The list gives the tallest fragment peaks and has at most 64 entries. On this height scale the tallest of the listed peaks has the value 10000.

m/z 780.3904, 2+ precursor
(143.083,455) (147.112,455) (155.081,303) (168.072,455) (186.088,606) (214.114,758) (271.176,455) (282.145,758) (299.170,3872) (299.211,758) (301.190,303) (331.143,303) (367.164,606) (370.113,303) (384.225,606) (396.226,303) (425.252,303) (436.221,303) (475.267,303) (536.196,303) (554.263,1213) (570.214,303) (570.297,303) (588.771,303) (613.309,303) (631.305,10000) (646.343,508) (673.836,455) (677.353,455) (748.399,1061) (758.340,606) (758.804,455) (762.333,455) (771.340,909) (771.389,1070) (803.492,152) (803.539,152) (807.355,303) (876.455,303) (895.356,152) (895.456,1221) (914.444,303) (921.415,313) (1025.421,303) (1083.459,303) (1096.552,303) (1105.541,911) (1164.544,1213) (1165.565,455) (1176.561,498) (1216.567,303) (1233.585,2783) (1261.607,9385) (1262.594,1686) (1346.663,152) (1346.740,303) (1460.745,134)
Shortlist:
- QGIPGPDYSSGSIGPK (90%)
Modifications: none
Chemical formula: C68H106N18O24
Monoisotopic mass: 1558.7627 Da
Share of listed intensity explained: 61%
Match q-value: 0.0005
Organism: Actinidia chinensis
Observed mass: 1558.766 Da
Residues the ladder does not order: Q1-G2, P6-D7, Y8-I13, G14-P15
Peaks accounted for: 147.112 y1 | 155.081 internal PG | 186.088 b2 | 271.176 a3 | 282.145 b3-NH3 | 299.170 b3 | 301.190 y3 | 367.164 internal PGPD | 396.226 b4 | 436.221 b5-NH3 | 554.263 y11²⁺ | 631.305 y13²⁺ | 771.389 precursor-H2O²⁺ | 895.456 y9 | 1164.544 y12 | 1261.607 y13

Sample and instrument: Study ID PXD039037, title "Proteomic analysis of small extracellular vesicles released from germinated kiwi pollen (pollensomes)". Sample organism: Actinidia chinensis. Enzymatic digestion was performed using trypsin. Mass spectrometer: TripleTOF 6600.